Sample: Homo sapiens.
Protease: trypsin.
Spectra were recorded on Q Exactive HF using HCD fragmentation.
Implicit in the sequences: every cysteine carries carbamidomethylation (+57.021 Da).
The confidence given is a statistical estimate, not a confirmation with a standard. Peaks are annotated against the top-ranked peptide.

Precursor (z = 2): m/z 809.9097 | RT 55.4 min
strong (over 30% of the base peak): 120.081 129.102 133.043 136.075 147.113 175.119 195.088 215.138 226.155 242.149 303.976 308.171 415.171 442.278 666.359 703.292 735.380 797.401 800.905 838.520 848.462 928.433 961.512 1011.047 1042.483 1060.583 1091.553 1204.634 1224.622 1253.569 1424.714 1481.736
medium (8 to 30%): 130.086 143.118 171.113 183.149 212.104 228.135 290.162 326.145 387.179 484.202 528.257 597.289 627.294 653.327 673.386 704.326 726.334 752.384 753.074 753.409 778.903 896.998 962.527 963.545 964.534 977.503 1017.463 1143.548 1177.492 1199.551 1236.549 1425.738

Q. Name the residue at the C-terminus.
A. Arginine (R).

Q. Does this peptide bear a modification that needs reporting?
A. No modifications to list.

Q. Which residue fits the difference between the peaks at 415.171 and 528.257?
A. The gap comes to 113.086. The residue that fits is leucine or isoleucine (L/I), residue mass 113.084.

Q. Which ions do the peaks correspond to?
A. 120.08 is immonium F | 136.08 is immonium Y | 175.12 is y1 | 195.09 is b2 | 242.15 is int LGA | 387.18 is a4 | 415.17 is b4 | 528.26 is b5 | 735.38 is y7 | 800.91 is parent-H2O++ | 848.46 is y8 | 977.50 is y9 | 1091.55 is y10 | 1199.55 is b12-NH3 | 1204.63 is y11 | 1424.71 is y13 | 1481.74 is y14

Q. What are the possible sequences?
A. HGGYLNELGAFGLDR, very likely, 90%

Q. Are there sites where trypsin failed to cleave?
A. The peptide contains none.